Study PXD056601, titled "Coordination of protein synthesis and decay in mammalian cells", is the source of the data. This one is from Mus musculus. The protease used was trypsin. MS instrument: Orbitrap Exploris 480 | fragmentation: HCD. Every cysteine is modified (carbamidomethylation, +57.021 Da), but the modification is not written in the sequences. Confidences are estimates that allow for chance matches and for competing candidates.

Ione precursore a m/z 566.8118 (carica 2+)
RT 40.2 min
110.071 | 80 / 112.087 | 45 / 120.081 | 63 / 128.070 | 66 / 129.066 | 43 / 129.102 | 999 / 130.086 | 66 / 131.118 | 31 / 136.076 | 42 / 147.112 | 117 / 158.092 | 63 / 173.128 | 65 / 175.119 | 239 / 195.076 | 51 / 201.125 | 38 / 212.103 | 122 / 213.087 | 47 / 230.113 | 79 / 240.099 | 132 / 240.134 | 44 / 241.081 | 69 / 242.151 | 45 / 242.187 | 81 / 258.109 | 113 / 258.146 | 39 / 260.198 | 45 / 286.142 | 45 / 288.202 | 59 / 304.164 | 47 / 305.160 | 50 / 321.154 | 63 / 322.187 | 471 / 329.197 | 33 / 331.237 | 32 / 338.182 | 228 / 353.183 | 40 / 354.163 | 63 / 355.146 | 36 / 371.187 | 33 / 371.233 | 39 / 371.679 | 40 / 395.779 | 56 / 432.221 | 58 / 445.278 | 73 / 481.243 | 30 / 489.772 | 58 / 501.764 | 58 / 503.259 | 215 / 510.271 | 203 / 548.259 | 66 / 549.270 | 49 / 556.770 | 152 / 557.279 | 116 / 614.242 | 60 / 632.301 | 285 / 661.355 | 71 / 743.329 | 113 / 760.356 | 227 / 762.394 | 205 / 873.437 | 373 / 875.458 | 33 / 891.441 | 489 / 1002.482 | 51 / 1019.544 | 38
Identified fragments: [(129.102, "y1-H2O"), (130.086, "y1-NH3"), (147.112, "y1"), (242.187, "b2"), (260.198, "y2"), (331.237, "y3"), (371.233, "b3"), (445.278, "y4"), (501.764, "y9-NH3 2+"), (510.271, "y9 2+"), (661.355, "y6"), (762.394, "y7"), (873.437, "b8"), (891.441, "y8"), (1019.544, "y9")]
Sequence: LKETSENALK
How sure: 0.99
Alternative assignments: none
Modified residues: none; Calculated mass: 1131.6136 Da; Precursor mass error: -4.0 ppm; Share of listed intensity explained: 40%; Backbone bonds with an ion: 8 of 9; From protein: Heat shock 70 kDa protein 4L (Hspa4l, P48722)
Probable co-eluting peptide: QELQEAQER [z=2] - y1 175.119, b2 258.109, y2 304.164, y3 432.221, y4 503.259, y5 632.301, y6 760.356, y8 1002.482